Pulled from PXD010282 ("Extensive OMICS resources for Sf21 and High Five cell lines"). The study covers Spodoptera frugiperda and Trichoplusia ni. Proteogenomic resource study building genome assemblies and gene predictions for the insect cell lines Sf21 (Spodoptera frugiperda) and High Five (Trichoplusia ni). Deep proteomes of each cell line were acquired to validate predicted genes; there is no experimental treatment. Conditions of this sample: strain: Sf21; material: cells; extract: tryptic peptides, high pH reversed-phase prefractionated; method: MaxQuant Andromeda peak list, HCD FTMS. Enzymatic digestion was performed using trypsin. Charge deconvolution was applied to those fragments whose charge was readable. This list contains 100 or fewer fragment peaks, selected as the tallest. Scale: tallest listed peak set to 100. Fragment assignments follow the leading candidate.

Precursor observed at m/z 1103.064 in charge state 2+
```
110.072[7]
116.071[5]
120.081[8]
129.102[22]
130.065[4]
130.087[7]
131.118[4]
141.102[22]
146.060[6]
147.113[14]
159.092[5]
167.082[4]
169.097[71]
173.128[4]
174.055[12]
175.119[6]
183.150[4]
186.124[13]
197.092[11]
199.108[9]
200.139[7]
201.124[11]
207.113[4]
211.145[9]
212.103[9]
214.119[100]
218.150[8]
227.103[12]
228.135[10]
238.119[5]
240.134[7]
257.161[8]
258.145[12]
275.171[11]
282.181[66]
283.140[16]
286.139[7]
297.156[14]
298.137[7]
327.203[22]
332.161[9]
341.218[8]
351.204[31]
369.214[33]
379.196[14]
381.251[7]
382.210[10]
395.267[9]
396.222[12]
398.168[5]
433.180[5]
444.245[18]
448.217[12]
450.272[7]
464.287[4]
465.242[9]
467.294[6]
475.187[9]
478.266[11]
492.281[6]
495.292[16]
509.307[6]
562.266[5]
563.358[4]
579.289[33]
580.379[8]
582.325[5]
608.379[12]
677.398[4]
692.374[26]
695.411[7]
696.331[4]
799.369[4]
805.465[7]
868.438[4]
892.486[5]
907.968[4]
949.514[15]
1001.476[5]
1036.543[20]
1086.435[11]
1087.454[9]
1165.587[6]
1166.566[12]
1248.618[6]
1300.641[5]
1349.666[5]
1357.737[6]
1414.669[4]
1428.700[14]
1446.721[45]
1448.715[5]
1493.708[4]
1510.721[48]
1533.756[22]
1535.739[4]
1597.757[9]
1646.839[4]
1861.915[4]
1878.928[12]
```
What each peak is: 147.113 = y1 +K, 275.171 = y2 +Q, 465.242 = y3 +W[Trp->Kynurenin], 579.289 = y4 +N, 692.374 = y5 +I, 805.465 = y6 +I, 892.486 = y7 +S, 949.514 = y8 +G, 1036.543 = y9 +S, 1165.587 = y10 +E, 1510.721 = y13 +PTM[Oxidation], 1597.757 = y14 +S, 1878.928 = y17 +PAL, 214.119 = b2 +VN, 327.203 = b3 +L, 495.292 = b5 +PA, 608.379 = b6 +L, 695.411 = b7 +S, 129.102 = y1-H2O, 130.087 = y1-NH3, 257.161 = y2-H2O, 258.145 = y2-NH3, 448.217 = y3-NH3, 562.266 = y4-NH3, 1248.618 = y11-CH4SO, 1349.666 = y12-CH4SO, 1446.721 = y13-CH4SO, 1493.708 = y13-NH3, 1533.756 = y14-CH4SO, 1646.839 = y15-CH4SO, 1861.915 = y17-NH3, 197.092 = b2-NH3, 478.266 = b5-NH3, 677.398 = b7-H2O, 186.124 = a2, 467.294 = a5, 580.379 = a6, 282.181 = LPA internal, 286.139 = SPT internal, 341.218 = IIN internal, 369.214 = PALS internal, 395.267 = LPAL internal, 396.222 = NLPA internal, 433.180 = NW[Trp->Kynurenin]Q internal, 475.187 = PTM[Oxidation]E internal, 159.092 = imm(W)
Proposed sequence: VNLPALSPTM[Oxidation]ESGSIINW[Trp->Kynurenin]QK
Confidence in the match: 90%
Mods: oxidation on M10 and oxidation to kynurenine on W18
Formula: C96H157N25O32S
Monoisotopic mass: 2204.1147 Da
Explained intensity: 59%
Backbone bonds with an ion: 15 of 19